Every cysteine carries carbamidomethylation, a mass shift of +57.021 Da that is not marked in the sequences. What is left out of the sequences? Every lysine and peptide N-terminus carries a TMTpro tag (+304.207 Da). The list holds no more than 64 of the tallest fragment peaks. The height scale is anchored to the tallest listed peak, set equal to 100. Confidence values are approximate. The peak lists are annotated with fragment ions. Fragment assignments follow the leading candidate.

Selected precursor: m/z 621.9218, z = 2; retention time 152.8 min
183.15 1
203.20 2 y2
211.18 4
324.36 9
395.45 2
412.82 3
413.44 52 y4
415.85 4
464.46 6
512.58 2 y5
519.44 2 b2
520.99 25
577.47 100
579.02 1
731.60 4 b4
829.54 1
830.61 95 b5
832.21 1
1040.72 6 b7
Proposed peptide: TLVLVPLLA
ID confidence: firm
Modified residues: only the fixed ones
Elemental formula: C54[13C]7H108N10[15N]2O14
Share of listed intensity explained: 51%
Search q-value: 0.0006
Protein: S-arrestin (Sag, P20443)
Termini: one end was not made by the enzyme

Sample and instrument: Source organism: Mus musculus. Experimental condition: material: retina; mixed conditions: nine mouse strains at 4, 12 and 18 months, both sexes, plus pooled carrier channel. Enzymatic digestion was performed using trypsin. Instrument: Orbitrap Eclipse (fragmentation by CID). MS2 resolution: low (0.5 m/z tolerance).